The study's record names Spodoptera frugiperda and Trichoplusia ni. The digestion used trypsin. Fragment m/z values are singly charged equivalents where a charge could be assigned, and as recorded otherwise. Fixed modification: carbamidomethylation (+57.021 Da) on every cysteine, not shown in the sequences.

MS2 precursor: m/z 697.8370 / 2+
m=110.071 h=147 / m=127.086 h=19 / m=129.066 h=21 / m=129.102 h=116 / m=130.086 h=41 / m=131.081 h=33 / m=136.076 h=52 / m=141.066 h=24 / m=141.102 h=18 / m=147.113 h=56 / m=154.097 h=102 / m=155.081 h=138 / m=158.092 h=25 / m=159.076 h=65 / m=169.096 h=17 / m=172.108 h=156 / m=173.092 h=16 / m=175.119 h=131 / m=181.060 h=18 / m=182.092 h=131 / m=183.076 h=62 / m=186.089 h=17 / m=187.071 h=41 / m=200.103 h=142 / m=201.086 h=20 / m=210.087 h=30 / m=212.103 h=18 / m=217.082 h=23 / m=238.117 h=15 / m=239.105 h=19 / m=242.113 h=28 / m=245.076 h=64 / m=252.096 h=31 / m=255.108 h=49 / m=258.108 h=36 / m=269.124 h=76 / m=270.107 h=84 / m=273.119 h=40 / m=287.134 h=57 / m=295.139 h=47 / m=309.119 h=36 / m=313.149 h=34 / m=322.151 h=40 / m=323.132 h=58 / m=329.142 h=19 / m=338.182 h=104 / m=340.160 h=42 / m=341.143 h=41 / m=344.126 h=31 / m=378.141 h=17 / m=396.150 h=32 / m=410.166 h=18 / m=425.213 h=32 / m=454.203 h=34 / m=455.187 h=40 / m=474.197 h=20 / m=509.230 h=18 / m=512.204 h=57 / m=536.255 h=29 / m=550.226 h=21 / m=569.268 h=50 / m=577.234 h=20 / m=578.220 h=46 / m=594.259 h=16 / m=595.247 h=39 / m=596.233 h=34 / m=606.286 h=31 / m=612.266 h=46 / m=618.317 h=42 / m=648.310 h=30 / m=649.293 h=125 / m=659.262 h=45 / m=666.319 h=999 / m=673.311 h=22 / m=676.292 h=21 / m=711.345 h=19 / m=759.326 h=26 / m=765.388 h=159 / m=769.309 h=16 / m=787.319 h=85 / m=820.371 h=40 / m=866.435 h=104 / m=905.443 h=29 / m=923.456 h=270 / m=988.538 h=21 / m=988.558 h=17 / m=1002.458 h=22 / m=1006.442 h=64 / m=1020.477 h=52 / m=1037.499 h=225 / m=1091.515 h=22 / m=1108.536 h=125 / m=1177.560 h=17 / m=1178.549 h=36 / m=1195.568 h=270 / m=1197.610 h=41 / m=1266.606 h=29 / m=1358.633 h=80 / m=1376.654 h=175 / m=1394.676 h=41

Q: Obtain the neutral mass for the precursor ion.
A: The calculation (m/z − 1.00728) × 2 returns 1393.659 Da.

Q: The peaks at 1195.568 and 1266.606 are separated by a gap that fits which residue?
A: The match is alanine (A): gap 71.038, residue mass 71.037.

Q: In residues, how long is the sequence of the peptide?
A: 14 amino acid residues.

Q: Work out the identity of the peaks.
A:
175.119: y1+
338.182: y2+
425.213: y3+
569.268: y5+
666.319: y6+
765.388: y7+
866.435: y8+
923.456: y9+
1037.499: y10+
1108.536: y11+
1195.568: y12+
1266.606: y13+
200.103: b2+
287.134: b3+
158.092: y1-NH3+
648.310: y6-H2O+
649.293: y6-NH3+
905.443: y9-H2O+
1020.477: y10-NH3+
1091.515: y11-NH3+
1177.560: y12-H2O+
1178.549: y12-NH3+
182.092: b2-H2O+
183.076: b2-NH3+
269.124: b3-H2O+
270.107: b3-NH3+
340.160: b4-H2O+
341.143: b4-NH3+
454.203: b5-H2O+
455.187: b5-NH3+
512.204: b6-NH3+
612.266: b7-H2O+
711.345: b8-H2O+
172.108: a2+
127.086: internal PG-CO
131.081: internal AS-CO
141.066: internal AS-H2O
155.081: internal PG
159.076: internal AS
186.089: internal AN
242.113: internal PGS
255.108: internal SAN-H2O
273.119: internal SAN
329.142: internal PGSS
136.076: Y immonium

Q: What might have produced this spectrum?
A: QASANGTVPGSSYR (prob. 0.99)

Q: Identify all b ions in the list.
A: b2 and b3.